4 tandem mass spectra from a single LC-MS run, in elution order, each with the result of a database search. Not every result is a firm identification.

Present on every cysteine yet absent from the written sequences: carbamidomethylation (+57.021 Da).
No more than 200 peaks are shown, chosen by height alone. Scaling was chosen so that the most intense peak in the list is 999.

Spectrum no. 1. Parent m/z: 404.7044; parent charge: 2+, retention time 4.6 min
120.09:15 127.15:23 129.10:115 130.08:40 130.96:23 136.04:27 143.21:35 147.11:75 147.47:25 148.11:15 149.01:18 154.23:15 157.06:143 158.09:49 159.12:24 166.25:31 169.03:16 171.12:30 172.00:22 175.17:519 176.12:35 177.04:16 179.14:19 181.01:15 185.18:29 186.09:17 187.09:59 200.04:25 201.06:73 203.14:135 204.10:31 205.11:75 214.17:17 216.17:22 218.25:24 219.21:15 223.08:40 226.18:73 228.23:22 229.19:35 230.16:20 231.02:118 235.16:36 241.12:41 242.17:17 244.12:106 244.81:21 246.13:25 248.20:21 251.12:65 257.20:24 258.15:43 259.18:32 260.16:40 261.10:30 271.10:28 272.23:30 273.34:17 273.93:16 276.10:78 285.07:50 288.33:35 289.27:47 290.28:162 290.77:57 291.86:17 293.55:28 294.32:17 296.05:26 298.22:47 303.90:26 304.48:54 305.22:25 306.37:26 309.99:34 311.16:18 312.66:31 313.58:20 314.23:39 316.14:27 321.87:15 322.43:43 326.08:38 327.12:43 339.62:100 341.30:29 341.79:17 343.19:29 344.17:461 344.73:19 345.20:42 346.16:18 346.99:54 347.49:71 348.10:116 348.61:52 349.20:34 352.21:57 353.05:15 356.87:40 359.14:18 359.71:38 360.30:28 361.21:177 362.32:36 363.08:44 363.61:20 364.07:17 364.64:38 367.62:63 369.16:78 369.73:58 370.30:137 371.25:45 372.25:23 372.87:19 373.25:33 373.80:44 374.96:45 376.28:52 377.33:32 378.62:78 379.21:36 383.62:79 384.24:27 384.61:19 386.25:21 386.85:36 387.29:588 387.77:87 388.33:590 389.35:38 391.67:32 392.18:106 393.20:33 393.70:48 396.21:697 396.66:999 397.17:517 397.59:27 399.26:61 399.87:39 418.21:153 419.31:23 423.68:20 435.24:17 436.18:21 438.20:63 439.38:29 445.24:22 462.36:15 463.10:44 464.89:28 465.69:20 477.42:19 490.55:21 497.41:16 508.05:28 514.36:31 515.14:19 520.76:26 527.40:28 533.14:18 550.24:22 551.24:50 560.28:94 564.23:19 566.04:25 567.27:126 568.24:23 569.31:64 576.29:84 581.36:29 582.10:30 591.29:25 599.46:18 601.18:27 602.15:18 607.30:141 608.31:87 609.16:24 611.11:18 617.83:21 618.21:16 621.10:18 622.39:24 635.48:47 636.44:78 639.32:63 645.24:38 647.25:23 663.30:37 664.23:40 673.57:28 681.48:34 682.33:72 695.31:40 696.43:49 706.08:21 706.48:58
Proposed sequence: no peptide assigned

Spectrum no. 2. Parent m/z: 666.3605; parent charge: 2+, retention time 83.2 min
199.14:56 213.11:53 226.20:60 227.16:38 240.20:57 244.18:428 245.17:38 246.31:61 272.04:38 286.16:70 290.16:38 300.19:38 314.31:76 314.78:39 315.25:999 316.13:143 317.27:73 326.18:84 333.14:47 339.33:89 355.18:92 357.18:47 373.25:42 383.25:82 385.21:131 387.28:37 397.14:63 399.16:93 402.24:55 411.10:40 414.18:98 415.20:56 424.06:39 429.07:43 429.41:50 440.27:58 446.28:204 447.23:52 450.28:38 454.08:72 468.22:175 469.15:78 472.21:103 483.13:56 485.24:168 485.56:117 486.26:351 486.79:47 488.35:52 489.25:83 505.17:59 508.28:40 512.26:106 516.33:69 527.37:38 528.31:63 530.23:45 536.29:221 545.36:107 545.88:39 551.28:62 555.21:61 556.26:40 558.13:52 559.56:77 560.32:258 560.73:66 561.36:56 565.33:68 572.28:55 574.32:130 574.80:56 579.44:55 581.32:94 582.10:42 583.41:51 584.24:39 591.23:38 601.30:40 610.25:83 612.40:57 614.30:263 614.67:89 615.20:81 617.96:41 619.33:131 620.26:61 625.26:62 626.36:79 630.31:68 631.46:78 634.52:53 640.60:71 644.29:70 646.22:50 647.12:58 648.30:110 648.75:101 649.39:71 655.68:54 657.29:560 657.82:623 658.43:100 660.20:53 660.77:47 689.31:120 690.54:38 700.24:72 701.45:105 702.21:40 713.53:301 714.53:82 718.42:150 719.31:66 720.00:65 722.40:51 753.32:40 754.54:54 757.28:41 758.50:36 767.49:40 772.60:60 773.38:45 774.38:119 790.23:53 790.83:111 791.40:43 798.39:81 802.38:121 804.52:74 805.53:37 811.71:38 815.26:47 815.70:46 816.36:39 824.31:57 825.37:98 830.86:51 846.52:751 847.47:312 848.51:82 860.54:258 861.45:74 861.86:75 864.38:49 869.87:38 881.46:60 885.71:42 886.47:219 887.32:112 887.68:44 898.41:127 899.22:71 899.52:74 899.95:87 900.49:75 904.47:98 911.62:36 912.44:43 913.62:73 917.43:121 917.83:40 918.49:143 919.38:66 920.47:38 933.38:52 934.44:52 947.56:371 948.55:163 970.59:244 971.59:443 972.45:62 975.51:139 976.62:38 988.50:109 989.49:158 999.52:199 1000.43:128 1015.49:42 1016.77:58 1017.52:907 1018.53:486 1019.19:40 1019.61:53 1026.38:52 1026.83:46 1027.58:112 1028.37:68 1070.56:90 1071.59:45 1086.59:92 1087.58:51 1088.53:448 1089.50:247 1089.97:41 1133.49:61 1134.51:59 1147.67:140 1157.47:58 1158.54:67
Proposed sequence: unassigned

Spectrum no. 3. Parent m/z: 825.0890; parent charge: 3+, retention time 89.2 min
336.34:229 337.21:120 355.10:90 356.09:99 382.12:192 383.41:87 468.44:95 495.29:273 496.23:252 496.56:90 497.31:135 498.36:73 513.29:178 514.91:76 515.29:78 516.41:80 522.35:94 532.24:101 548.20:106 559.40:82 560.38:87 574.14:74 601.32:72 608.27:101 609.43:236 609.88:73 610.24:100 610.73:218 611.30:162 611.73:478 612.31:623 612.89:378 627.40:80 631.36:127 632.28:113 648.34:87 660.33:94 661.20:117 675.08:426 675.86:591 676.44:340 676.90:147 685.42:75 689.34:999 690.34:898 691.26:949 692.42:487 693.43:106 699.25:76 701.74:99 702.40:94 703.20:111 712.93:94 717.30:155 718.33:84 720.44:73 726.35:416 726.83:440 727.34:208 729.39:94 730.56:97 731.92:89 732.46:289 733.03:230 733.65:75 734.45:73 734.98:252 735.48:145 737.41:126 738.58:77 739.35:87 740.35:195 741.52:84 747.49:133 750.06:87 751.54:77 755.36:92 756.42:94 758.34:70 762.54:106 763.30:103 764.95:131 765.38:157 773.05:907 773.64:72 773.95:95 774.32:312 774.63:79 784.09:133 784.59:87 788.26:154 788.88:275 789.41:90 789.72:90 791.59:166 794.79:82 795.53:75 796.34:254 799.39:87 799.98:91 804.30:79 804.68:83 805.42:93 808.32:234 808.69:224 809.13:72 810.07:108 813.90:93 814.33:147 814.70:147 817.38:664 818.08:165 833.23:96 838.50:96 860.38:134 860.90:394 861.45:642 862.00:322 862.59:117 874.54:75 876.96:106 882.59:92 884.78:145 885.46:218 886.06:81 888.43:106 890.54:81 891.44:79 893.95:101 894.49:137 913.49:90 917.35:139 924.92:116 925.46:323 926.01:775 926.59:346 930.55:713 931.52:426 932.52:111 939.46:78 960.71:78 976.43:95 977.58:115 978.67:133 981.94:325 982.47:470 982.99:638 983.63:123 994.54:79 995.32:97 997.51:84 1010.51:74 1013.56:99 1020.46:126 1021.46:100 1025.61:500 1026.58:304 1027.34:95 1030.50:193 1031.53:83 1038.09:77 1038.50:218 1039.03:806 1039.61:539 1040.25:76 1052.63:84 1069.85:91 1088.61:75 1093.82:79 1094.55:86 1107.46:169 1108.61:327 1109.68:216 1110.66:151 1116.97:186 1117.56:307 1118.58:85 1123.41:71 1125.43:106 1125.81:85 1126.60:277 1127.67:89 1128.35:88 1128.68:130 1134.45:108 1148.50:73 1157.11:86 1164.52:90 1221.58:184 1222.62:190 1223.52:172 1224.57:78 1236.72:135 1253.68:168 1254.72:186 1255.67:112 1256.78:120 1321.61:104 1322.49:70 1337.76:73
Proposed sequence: unidentified

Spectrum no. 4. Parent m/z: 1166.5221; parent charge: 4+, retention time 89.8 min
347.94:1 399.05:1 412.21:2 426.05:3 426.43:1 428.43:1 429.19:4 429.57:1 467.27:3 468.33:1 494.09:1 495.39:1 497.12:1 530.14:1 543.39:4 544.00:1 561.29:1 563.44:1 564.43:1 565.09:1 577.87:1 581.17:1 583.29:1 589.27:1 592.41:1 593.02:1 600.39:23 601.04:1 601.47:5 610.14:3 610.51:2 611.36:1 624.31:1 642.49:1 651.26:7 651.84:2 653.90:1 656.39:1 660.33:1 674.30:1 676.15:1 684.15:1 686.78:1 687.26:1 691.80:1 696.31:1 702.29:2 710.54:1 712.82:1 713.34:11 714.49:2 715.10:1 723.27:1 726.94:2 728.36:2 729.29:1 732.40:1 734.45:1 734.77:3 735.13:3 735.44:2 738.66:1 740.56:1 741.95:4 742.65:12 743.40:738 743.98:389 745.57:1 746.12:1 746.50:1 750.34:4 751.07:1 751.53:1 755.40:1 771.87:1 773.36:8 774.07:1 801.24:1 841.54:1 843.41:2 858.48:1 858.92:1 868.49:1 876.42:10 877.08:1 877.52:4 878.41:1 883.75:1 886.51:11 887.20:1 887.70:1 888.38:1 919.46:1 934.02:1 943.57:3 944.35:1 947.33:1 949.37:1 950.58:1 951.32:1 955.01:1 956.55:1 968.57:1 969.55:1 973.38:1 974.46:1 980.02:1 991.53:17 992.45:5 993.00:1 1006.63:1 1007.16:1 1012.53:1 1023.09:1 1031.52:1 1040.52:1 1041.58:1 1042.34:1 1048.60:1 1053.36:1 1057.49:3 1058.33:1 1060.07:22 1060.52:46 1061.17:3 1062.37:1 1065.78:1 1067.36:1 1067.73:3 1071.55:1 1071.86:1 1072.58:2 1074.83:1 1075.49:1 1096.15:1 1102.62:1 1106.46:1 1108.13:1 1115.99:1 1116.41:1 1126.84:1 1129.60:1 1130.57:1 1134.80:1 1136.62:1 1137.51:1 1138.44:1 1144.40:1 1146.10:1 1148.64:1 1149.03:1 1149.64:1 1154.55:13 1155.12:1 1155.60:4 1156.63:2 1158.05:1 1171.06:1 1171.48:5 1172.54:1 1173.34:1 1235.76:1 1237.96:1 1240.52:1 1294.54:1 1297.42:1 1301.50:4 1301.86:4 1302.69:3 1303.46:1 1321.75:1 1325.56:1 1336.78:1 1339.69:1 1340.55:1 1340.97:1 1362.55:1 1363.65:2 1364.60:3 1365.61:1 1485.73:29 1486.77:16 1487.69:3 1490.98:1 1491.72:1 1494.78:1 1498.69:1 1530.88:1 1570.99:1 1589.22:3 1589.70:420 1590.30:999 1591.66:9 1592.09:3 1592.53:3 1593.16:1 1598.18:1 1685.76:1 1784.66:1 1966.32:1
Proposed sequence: HAEVDVVHINEPYSDLDYMAFM(ox)YSNEADRANDTGPRYSVR - very weak, 30%; else HAEVDVVHINEPYSDLDYM(ox)AFMYSNEADRANDTGPRYSVR - very weak, 30%
The doubt is over which residue is modified.
Ion assignments (first sequence): 743.40 b13-H2O 2+ or b19 3+

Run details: Organism: Prymnesium parvum. Conditions of this sample: strain: 12B1; material: lyophilized cell pellet; extract: tryptic peptides (urea/SDS lysate). The peptides result from digestion with trypsin. The mass spectrometer used was Orbitrap Fusion, with CID as the fragmentation method. MS2 resolution: low (0.5 m/z tolerance).